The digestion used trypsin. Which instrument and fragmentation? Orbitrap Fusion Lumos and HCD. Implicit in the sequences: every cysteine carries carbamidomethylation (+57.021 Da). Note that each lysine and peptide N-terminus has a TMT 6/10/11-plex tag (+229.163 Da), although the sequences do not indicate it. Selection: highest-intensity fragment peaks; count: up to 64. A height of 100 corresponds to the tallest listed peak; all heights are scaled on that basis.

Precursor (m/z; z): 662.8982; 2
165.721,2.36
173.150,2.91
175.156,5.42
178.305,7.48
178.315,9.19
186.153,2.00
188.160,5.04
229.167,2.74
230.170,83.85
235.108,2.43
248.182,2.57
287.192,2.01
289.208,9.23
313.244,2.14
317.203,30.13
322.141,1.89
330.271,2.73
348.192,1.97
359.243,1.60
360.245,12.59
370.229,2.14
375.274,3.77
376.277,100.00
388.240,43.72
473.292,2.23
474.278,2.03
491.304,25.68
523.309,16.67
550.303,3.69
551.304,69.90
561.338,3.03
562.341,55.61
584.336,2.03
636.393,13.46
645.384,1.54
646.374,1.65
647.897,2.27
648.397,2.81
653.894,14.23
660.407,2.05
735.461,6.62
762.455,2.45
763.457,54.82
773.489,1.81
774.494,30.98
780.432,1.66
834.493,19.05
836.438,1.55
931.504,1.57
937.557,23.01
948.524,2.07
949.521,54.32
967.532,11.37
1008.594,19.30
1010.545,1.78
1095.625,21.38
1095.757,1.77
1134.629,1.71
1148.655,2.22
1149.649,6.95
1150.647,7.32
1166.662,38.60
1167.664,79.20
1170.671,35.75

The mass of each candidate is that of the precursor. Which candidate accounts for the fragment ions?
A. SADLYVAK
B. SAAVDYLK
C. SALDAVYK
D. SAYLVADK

Option D. How many b and y ions does each candidate match? 6 for A, 7 for B, 6 for C and 12 for D.

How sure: 99%
Ions assigned: y1 at 376.28; y2 at 491.30; y3 at 562.34; y5 at 774.49; y6 at 937.56; y7 at 1008.59; b1 at 317.20; b2 at 388.24; b3 at 551.30; b5 at 763.46; b6 at 834.49; b7 at 949.52; y2-H2O at 473.29; y2-NH3 at 474.28; b2-H2O at 370.23; b4-H2O at 646.37; b7-H2O at 931.50; a1 at 289.21; a2 at 360.25; a3 at 523.31; a5 at 735.46; prec-H2O++ at 653.89; internal-AY at 235.11; internal-AYL at 348.19; cleaved tag at 230.17